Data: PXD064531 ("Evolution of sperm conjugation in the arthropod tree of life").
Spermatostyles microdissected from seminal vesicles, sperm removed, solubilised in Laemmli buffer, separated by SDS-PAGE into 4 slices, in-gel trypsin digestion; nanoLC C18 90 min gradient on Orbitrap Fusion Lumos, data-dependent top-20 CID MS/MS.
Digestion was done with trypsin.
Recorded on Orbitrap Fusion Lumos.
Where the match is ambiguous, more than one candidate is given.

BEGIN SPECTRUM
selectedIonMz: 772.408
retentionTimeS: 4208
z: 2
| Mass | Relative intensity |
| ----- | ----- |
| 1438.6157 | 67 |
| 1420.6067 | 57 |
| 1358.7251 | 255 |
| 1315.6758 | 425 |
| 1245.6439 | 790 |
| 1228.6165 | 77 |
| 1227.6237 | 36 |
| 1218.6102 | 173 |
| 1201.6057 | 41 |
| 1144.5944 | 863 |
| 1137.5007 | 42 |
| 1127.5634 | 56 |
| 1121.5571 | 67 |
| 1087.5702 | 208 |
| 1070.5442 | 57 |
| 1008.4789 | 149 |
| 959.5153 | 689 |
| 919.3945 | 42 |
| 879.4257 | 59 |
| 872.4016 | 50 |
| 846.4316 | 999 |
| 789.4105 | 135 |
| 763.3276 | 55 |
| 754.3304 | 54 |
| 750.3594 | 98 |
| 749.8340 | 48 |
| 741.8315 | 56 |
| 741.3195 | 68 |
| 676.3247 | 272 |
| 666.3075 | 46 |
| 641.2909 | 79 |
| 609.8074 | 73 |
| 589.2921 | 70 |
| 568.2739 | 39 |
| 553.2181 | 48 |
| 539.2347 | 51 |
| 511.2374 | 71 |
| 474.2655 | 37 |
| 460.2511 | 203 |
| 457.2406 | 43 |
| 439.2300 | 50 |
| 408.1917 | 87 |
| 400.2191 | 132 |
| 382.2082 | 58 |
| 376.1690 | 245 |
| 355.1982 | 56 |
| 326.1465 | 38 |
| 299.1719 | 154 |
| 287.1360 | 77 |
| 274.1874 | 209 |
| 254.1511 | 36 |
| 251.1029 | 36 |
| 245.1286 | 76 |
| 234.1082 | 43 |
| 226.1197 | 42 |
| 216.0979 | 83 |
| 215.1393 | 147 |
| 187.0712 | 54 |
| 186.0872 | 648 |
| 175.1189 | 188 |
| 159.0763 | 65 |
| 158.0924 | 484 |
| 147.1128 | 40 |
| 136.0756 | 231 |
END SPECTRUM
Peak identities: 175.1189: y1+ +R, 274.1874: y2+ +V, 460.2511: y4+ +GE, 589.2921: y5+ +E, 676.3247: y6+ +S, 789.4105: y7+ +L, 846.4316: y8+ +G, 959.5153: y9+ +L, 1087.5702: y10+ +Q, 1144.5944: y11+ +G, 1245.6439: y12+ +T, 1358.7251: y13+ +L, 186.0872: b2+ +[+57.0215]-GA, 299.1719: b3+ +L, 400.2191: b4+ +T, 457.2406: b5+ +G, 1070.5442: y10-NH3+, 1127.5634: y11-NH3+, 1227.6237: y12-H2O+, 1228.6165: y12-NH3+, 382.2082: b4-H2O+, 439.2300: b5-H2O+, 568.2739: b6-NH3+, 158.0924: a2+, 159.0763: int TG, 187.0712: int EG, 215.1393: int LT, 287.1360: int TGQ
Proposed peptide: [+57.0215]-GALTGQLGLSEGEVR
Probability: 70%
Next best: none
Precursor neutral mass: 1542.801 Da